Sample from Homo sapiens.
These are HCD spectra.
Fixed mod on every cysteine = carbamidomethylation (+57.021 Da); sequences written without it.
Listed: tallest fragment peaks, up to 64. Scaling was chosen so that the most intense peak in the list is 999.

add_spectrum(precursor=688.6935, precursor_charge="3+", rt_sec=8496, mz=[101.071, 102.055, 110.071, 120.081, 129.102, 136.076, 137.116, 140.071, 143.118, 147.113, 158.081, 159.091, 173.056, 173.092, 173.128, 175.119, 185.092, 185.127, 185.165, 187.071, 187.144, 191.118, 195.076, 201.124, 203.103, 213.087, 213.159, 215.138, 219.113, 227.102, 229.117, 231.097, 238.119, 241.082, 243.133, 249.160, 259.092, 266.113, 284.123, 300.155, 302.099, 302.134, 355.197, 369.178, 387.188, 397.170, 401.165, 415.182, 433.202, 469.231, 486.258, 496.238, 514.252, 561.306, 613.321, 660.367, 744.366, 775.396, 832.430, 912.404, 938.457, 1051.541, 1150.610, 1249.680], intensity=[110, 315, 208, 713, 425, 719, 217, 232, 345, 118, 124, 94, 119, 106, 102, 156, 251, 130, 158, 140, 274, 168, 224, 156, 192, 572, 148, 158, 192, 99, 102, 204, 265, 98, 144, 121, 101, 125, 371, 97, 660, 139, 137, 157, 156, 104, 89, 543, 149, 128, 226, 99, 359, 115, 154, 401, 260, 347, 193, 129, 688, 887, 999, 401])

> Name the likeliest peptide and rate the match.
ETAVDGELVVLYDVKREE
Match probability: 99%

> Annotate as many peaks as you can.
102.055 a1, 136.076 Y immonium, 173.056 DG internal, 173.092 TA internal, 185.165 LV-CO internal, 187.071 GE internal, 203.103 a2, 213.087 b2-H2O, 213.159 LV internal, 215.138 EL-CO internal, 231.097 b2, 243.133 EL internal, 259.092 y2-H2O, 284.123 b3-H2O, 300.155 GEL internal, 302.099 DGE internal, 302.134 b3, 387.188 TAVD internal, 401.165 VDGE internal, 415.182 DGEL internal, 433.202 y3, 660.367 y5, 775.396 y6, 832.430 y14++, 938.457 y7, 1051.541 y8, 1150.610 y9, 1249.680 y10

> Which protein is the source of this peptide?
Inter-alpha-trypsin inhibitor heavy chain H2 (ITIH2, P19823), residues 266 to 283.

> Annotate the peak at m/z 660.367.
The peak at m/z 660.367 is y5: the last 5 residues (VKREE), charge 1+.